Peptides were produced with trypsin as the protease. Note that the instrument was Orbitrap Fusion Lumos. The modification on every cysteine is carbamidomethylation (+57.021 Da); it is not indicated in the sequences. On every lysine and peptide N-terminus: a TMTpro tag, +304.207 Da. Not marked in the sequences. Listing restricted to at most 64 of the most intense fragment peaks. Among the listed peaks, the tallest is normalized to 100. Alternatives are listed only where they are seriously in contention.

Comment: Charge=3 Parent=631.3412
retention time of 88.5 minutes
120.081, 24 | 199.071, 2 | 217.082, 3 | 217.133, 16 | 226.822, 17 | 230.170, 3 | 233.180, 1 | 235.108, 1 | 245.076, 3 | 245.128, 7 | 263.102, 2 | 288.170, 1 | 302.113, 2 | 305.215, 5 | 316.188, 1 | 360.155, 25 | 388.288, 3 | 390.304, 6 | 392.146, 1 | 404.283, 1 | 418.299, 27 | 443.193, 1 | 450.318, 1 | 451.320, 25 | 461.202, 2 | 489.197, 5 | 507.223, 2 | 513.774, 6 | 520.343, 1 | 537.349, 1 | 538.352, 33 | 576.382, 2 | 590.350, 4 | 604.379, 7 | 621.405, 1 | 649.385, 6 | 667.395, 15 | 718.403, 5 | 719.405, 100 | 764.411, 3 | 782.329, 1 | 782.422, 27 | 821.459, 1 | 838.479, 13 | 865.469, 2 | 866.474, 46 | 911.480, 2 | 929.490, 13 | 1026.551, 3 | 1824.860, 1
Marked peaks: {"451.320": "y_1 +K", "538.352": "y_2 +S", "667.395": "y_3 +E", "782.422": "y_4 +D", "929.490": "y_5 +F", "1026.551": "y_6 +P", "513.774": "y_6++", "418.299": "b_1 +I", "604.379": "b_2 +W", "719.405": "b_3 +D", "866.474": "b_4 +F", "520.343": "y_2-H2O", "649.385": "y_3-H2O", "764.411": "y_4-H2O", "911.480": "y_5-H2O", "390.304": "a_1", "576.382": "a_2", "838.479": "a_4", "199.071": "internal-ES-H2O", "217.082": "internal-ES", "217.133": "internal-FP-CO", "235.108": "internal-DF-CO", "245.076": "internal-DE", "245.128": "internal-FP", "263.102": "internal-DF", "302.113": "internal-WD", "360.155": "internal-DFP", "392.146": "internal-FDE", "489.197": "internal-PFDE", "507.223": "internal-DFPF", "120.081": "immonium F", "305.215": "whole tag"}
Top hit: IWDFPFDESK
P(correct): 0.99
Bond coverage: 9 of 9 | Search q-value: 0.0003 | Residues whose order the peaks leave open: none